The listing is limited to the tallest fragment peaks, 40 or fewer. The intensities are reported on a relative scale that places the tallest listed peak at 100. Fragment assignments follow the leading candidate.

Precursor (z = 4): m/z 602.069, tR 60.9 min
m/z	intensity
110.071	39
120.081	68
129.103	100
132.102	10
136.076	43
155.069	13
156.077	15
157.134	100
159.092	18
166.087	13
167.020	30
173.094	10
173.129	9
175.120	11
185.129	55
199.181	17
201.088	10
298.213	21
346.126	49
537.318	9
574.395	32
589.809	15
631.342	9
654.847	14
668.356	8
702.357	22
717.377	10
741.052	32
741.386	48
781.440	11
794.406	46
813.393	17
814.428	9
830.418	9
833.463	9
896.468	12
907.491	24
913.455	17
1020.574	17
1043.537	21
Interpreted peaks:
immonium H: 110.071
immonium F: 120.081
immonium Y: 136.076
a2: 157.134
immonium W: 159.092
AE-CO internal: 173.094
y1: 175.120
b2: 185.129
AE internal: 201.088
y4: 537.318
y10^2: 654.847
y5: 668.356
y17^3: 717.377
y18^3: 741.052
y18^3 isotope: 741.386
y6: 781.440
y7: 896.468
y8: 1043.537
Best candidate: AIAEAWARLDHKFDLMYAKR (prob. 0.90)
Mods: none; Formula: C110H169N31O28S; Monoisotopic mass: 2404.2474 Da; Intensity explained: 51%; Cleavages seen: 9 of 19; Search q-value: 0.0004; Neutral mass: 2404.247 Da

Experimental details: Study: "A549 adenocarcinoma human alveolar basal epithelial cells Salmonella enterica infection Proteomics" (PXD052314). Organisms in this study: Escherichia coli and Homo sapiens. Sample details: strain: A549; material: cells. The samples were not digested with a protease. Precursors were fragmented using HCD; instrument: Orbitrap Exploris 480.